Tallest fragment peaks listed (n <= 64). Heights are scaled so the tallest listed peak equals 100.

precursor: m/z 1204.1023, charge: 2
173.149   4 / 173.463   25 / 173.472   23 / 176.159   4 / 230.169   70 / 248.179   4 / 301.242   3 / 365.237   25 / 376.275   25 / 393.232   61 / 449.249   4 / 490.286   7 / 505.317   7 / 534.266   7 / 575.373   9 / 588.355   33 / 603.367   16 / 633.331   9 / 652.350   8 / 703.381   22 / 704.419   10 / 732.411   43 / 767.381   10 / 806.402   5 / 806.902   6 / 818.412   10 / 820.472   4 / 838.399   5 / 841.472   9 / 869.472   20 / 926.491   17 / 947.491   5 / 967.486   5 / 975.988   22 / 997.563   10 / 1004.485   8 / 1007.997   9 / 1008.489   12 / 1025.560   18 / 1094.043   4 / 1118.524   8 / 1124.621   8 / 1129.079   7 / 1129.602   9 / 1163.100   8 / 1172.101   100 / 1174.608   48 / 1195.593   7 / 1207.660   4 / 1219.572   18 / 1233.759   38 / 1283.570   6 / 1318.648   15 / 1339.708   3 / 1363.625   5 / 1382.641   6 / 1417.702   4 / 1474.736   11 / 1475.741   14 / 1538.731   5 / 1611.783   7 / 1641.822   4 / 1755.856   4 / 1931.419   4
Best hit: [TMT6plex]-YPIEHGVVTNWDDM[Oxidation]EK[TMT6plex]
How sure: 99%
Close rivals: n/a
Modifications: a TMT 6/10/11-plex tag on the N-terminus, oxidation on M14 and a TMT 6/10/11-plex tag on K16
Chemical formula: C102[13C]8H165N23[15N]2O33S
Theoretical neutral mass: 2406.1931 Da
Mass error: -1.3 ppm
Intensity explained: 76%
Bonds covered: 13 of 15
Order taken from the database: T9-N10, W11-D12
Annotated peaks: 230.169 whole tag; 365.237 a1; 376.275 y1; 393.232 b1; 490.286 b2; 505.317 y2; 534.266 internal-PIEHG; 575.373 a3; 588.355 y3-64; 603.367 b3; 633.331 internal-PIEHGV; 652.350 y3; 703.381 y4-64; 704.419 a4; 732.411 b4; 767.381 y4; 806.402 y12-64^2; 806.902 y12-64^2 M+1; 818.412 y5-64; 838.399 y12^2; 841.472 a5; 869.472 b5; 926.491 b6; 975.988 y15-64^2; 997.563 a7; 1004.485 y6-64; 1007.997 y15^2; 1025.560 b7; 1118.524 y7-64; 1124.621 b8; 1172.101 prec-64^2; 1195.593 prec-17^2; 1207.660 b9-18; 1219.572 y8-64; 1283.570 y8; 1318.648 y9-64; 1339.708 b10; 1382.641 y9; 1474.736 y11-64; 1475.741 y11-64 M+1; 1538.731 y11; 1611.783 y12-64; 1755.856 b13

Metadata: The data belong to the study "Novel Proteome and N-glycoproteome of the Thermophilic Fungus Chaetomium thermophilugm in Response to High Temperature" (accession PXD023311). The origin of the sample is Thermochaetoides thermophila. Sample conditions: strain: CGMCC 3.17990; material: mycelium; medium: CCM medium; time: 3 days growth; temperature: 30, 50 and 55 °C mixed in one TMT set; fraction: 9. Peptides were generated by digestion with trypsin. Mass spectrometer Q Exactive Plus, fragmentation HCD.